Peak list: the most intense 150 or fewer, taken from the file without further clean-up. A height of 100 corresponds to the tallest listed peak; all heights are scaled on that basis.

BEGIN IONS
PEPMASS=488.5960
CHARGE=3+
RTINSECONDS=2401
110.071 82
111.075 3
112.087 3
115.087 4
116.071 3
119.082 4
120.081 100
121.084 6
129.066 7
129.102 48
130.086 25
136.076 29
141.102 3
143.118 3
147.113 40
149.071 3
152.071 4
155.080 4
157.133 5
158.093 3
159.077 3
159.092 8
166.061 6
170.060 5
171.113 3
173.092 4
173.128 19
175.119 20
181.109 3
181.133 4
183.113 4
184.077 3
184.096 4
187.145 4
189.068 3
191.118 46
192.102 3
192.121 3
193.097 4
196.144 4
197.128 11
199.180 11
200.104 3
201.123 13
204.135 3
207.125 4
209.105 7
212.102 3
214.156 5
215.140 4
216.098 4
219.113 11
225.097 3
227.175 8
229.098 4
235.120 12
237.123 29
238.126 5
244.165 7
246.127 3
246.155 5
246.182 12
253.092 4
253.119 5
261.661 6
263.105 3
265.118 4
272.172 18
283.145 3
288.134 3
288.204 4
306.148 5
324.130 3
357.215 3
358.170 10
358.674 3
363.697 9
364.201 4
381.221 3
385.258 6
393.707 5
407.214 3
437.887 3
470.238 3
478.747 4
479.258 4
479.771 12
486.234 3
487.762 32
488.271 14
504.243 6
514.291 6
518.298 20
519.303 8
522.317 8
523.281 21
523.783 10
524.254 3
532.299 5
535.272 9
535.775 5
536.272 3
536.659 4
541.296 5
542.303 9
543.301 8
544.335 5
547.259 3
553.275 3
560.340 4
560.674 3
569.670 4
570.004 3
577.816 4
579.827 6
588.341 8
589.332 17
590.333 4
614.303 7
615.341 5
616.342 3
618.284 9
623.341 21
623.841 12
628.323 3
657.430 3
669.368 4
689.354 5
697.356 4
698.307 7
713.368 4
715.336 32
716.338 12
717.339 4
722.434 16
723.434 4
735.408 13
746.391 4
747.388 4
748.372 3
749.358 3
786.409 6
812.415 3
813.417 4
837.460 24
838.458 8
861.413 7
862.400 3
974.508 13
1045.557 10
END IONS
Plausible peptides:
#1 AFSIAHDSLHIPR (0.99)
Mods: none
Precursor error: -1.3 ppm
Matched intensity: 35%
Bond coverage: 10 of 12
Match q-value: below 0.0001
Observed mass: 1462.766 Da
Stretches of unproven order: A1-F2, S8-L9
Fragment ions:
Imm-H: 110.071
Imm-H M+1: 111.075
Imm-R-NH3: 112.087
Imm-F: 120.081
Imm-F M+1: 121.084
y1-NH3: 158.093
y1: 175.119
a2: 191.118
a2 M+1: 192.121
b2: 219.113
y4 2+: 261.661
y2: 272.172
b3-H2O: 288.134
b3: 306.148
AHD internal: 324.130
y3: 385.258
y4: 522.317
y9 2+: 523.281
y9 2+ M+1: 523.783
y10 2+: 579.827
y11 2+: 623.341
y11 2+ M+1: 623.841
y6: 722.434
y6 M+1: 723.434
y7: 837.460
y7 M+1: 838.458
y8: 974.508
y9: 1045.557

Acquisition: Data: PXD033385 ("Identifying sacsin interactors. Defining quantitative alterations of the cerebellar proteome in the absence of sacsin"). The study's record names Homo sapiens and Mus musculus. Peptides were generated by digestion with trypsin. The method of fragmentation was HCD.